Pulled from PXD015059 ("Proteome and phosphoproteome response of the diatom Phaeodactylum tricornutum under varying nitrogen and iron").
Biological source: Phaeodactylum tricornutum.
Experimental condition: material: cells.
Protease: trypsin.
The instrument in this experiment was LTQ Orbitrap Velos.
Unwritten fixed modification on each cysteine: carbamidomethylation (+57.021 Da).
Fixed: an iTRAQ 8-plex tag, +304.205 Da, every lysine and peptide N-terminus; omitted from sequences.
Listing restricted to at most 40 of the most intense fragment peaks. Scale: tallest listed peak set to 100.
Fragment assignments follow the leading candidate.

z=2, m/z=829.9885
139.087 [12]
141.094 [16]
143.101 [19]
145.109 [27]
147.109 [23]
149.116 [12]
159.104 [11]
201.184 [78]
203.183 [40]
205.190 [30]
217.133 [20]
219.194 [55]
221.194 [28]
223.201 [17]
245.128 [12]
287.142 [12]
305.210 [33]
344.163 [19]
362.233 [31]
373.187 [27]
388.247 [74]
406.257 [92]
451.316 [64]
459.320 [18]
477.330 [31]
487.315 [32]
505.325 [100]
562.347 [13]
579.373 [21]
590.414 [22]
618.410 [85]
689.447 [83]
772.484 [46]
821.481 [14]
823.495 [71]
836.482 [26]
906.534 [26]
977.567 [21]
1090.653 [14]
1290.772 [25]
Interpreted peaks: 451.316 (y1+ +K); 579.373 (y2+ +Q); 823.495 (y4+ +PF); 406.257 (b1+ +T); 505.325 (b2+ +V); 618.410 (b3+ +L); 689.447 (b4+ +A); 836.482 (b5+ +M(ox)); 562.347 (y2-NH3+); 906.534 (y5-CH4SO+); 977.567 (y6-CH4SO+); 1090.653 (y7-CH4SO+); 487.315 (b2-H2O+); 772.484 (b5-CH4SO+); 477.330 (a2+); 590.414 (a3+); 821.481 (prec-NH3++); 217.133 (internal PF-CO); 245.128 (internal PF); 373.187 (internal PFQ); 305.210 (whole tag)
Proposed peptide: TVLAM(ox)PFQK
Chance of being right: 0.99
Alternatives: none in contention
Mods: oxidation on M5
Mass error: -3.8 ppm
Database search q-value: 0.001
Species: Phaeodactylum tricornutum
Neutral mass: 1657.962 Da
Order taken from the database: P6-F7